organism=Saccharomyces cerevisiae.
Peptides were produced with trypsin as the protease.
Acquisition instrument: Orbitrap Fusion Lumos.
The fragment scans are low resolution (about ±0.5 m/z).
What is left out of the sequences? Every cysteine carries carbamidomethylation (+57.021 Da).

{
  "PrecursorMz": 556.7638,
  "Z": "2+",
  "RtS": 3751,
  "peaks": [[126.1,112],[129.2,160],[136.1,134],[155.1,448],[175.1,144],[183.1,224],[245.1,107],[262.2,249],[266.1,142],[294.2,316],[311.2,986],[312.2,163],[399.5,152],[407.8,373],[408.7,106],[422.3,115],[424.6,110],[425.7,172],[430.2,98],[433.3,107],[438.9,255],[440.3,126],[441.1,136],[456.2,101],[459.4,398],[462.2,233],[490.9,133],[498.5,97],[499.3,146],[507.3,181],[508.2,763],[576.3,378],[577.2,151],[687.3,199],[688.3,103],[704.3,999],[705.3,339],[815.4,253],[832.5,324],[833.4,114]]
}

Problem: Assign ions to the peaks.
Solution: 175.1 y1, 262.2 y2, 462.2 y4, 576.3 y5, 704.3 y6, 832.5 y7, 245.1 y2-17, 687.3 y6-17, 815.4 y7-17, 183.1 b2-98, 311.2 b3-98, 508.2 p-98(2+), 577.2 y5 M+1, 688.3 y6-17 M+1, 705.3 y6 M+1

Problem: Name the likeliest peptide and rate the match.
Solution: {"S(ph)LQQNSLSR": "99%"}

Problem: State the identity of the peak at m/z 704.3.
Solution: m/z 704.3: y6, the last 6 residues (QNSLSR), charge 1+.

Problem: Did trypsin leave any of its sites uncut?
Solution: No, none.